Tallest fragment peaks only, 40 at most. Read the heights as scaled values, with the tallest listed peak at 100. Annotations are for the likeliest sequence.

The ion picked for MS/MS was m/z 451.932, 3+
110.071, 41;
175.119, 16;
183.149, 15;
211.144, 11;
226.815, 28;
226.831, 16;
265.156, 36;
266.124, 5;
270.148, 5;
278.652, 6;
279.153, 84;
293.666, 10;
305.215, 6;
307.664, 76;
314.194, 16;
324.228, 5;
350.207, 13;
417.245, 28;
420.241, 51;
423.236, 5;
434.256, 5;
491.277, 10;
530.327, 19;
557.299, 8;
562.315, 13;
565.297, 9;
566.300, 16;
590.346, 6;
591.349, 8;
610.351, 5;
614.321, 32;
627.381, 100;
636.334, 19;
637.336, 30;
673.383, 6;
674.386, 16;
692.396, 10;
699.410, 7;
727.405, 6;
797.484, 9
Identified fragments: y1 = 175.119, y3 = 417.245, y4 = 530.327, y5 = 627.381, y5^2 = 314.194, y7 = 797.484, b1 = 420.241, b2 = 557.299, b2^2 = 279.153, b3 = 614.321, b3^2 = 307.664, b4 = 727.405, y5-NH3 = 610.351, b2-H2O^2 = 270.148, a4 = 699.410, IP-CO internal = 183.149, IP internal = 211.144, IPI internal = 324.228, immonium H = 110.071, tag ion = 305.215
Peptide: (tmtpro)-DHGIPILER
Assignment confidence: near certain
Elemental formula: C54[13C]7H101N15[15N]2O17; Backbone bonds with an ion: 7 of 8; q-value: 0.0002; Protein match: Probable chemoreceptor glutamine deamidase CheD (cheB, Q6MQ99); Location: 117-125; Measured neutral mass: 1352.774 Da

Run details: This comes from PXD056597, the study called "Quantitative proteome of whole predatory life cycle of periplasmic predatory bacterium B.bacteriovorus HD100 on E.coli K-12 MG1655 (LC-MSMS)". Sampled organism(s): Bdellovibrio bacteriovorus HD100. Protease: trypsin. What were the spectra measured on? Orbitrap Fusion Lumos.